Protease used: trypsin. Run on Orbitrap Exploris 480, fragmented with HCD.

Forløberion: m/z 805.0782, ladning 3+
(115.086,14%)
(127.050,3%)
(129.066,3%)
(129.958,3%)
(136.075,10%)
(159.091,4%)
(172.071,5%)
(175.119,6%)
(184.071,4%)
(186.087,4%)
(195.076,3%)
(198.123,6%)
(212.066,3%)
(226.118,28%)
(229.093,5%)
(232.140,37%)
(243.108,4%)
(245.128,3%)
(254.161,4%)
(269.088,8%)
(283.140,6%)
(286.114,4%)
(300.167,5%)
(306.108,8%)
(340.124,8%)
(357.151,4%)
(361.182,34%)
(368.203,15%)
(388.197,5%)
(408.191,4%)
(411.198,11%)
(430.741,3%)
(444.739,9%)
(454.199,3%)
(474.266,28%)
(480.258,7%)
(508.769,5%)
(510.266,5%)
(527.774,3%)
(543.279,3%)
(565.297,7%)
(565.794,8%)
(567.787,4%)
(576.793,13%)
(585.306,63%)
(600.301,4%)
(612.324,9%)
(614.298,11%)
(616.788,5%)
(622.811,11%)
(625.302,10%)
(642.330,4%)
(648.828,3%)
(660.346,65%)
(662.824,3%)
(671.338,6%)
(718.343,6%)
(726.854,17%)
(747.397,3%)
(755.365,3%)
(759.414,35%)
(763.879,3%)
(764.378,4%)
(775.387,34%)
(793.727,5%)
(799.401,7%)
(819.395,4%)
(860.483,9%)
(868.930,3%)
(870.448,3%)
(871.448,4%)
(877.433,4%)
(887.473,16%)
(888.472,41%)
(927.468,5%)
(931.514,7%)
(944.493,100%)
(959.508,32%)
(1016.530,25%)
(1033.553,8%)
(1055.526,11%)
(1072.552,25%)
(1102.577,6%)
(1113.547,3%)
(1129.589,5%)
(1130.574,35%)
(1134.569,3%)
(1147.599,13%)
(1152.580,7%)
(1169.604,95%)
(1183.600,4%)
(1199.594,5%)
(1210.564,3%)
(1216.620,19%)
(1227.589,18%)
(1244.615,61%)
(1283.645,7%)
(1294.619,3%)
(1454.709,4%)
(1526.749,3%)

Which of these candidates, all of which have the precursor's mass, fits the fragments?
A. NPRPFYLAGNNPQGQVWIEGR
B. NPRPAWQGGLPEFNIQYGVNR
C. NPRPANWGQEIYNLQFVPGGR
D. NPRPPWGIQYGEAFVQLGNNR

NPRPFYLAGNNPQGQVWIEGR, labeled A. Match counts for b and y ions: 32 for A, 2 for B, 3 for C and 3 for D.

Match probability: 99%
Labelled peaks:
y8: 944.493
y10: 1169.604
y5: 660.346
y10^2+: 585.306
b11: 1244.615
b7: 888.472
y2: 232.140
b10: 1130.574
y6: 759.414
y3: 361.182
b6: 775.387
b8: 959.508
y4: 474.266
PQ internal: 226.118
y9: 1072.552
b9: 1016.530
a11: 1216.620
b11-NH3: 1227.589
b13-NH3^2+: 726.854
y7: 887.473
b3: 368.203
y10-NH3^2+: 576.793
b11-NH3^2+: 614.298
b11^2+: 622.811
PQGQ internal: 411.198
y9-NH3: 1055.526
immonium Y: 136.075
b7^2+: 444.739
b5: 612.324
b10^2+: 565.794
y10-NH3: 1152.580
a8: 931.514
p-NH3^3+: 799.401
b8^2+: 480.258
y11: 1283.645
PQ-CO internal: 198.123
b12^2+: 671.338
PQG internal: 283.140
y1: 175.119
a10: 1102.577
GN internal: 172.071
y8-NH3: 927.468
b9^2+: 508.769
NN internal: 229.093
PQGQV internal: 510.266
b6^2+: 388.197
AGNN internal: 357.151
y13: 1454.709
b7-NH3: 871.448
b15-NH3^2+: 819.395
b14^2+ 13C: 764.378
AGN internal: 243.108
PFY internal: 408.191
QG internal: 186.087
b16^2+: 877.433
PR internal: 254.161
GNN internal: 286.114
y11^2+: 642.330
immonium W: 159.091
a6: 747.397
b14-NH3^2+: 755.365
b2-NH3: 195.076
b16-NH3^2+: 868.930
b10-NH3: 1113.547
y9-H2O^2+: 527.774
b12-NH3^2+: 662.824
AG internal: 129.066
PF internal: 245.128
b14: 1526.749
b14^2+: 763.879